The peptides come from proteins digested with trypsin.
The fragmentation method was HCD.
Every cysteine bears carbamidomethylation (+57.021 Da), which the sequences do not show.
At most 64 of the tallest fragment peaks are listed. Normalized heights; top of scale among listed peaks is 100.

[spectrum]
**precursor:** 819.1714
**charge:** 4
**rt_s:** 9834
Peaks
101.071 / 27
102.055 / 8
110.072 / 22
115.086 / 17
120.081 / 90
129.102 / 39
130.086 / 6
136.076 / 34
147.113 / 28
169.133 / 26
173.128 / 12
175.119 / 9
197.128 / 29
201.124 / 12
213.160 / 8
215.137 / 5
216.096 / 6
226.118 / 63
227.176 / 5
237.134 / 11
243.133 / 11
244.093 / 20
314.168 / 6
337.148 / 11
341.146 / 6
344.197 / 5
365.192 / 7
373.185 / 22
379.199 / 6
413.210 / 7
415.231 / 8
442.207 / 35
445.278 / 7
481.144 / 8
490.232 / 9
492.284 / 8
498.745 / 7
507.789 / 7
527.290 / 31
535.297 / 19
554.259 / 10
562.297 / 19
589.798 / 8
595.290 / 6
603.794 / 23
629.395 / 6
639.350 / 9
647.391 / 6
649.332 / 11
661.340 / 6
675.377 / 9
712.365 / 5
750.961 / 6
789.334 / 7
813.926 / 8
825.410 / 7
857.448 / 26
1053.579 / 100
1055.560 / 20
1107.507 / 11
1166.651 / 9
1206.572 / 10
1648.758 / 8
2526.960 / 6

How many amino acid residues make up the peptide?
Peptide length = 29 residues.

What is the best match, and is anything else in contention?
1. VHQVANSQDQVLEAEPQFSLPVFAFIMTK, 99%

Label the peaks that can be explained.
1053.579 → y9
120.081 → immonium F
226.118 → int PQ
129.102 → y1-18
527.290 → y9^2
197.128 → int PV
147.113 → y1
101.071 → immonium Q
857.448 → y7
169.133 → int PV-28
603.794 → b11^2
110.072 → immonium H
373.185 → int PQF
244.093 → int QD
535.297 → b5
562.297 → int PVFAF
201.124 → int SL
173.128 → int SL-28
1107.507 → b10
243.133 → int LE
237.134 → b2
649.332 → b6
554.259 → b10^2
1206.572 → b11
639.350 → y5
490.232 → b9^2
1166.651 → y10
102.055 → immonium E
415.231 → int PVFA
213.160 → int VL
492.284 → y4
413.210 → int QVAN
365.192 → b3
130.086 → y1-17
379.199 → y3
216.096 → int SQ
314.168 → int LEA
215.137 → int LE-28
344.197 → int PVF

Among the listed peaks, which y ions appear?
y1, y3, y4, y5, y7, y9 and y10.

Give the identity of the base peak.
m/z: 1053.579 | Ion: y9 | Description: the last 9 residues (PVFAFIMTK), charge 1+

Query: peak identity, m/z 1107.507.
The peak at m/z 1107.507 comes from b10, that is, the first 10 residues (VHQVANSQDQ), charge 1+.